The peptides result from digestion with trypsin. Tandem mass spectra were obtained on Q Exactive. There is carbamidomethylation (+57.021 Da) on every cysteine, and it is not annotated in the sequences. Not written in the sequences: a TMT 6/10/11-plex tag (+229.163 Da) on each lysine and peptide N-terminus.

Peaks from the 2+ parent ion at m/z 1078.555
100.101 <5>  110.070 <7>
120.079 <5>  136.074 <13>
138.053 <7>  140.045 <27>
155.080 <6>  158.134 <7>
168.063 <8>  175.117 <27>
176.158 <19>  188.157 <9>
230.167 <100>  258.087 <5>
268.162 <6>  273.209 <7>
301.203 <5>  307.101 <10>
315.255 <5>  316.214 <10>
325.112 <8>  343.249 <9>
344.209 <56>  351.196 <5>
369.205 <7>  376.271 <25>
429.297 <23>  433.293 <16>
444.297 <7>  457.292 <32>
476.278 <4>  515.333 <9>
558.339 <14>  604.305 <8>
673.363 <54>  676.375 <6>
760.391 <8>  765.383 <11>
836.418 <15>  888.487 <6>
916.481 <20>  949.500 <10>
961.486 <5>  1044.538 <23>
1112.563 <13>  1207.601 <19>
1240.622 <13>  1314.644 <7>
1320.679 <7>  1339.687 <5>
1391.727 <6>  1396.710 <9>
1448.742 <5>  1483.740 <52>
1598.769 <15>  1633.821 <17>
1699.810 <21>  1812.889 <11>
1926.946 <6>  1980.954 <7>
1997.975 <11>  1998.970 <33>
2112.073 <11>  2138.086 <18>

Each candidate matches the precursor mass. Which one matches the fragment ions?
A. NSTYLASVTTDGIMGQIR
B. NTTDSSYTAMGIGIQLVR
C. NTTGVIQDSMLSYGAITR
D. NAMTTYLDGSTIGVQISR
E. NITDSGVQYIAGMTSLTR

E: NITDSGVQYIAGMTSLTR. The counts of b and y ions that match are 3 for A, 4 for B, 3 for C, 3 for D and 24 for E.

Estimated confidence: confident
Peak identities: 136.074 imm. Y, 175.117 y1, 230.167 tag ion, 316.214 a1, 344.209 b1, 429.297 a2, 457.292 b2, 476.278 y4, 558.339 b3, 673.363 b4, 760.391 b5, 765.383 y7, 836.418 y8, 888.487 a7, 916.481 b7, 949.500 y9, 1044.538 b8, 1112.563 y10, 1207.601 b9, 1240.622 y11, 1320.679 b10, 1339.687 y12, 1391.727 b11, 1396.710 y13, 1448.742 b12, 1483.740 y14, 1598.769 y15, 1699.810 y16, 1812.889 y17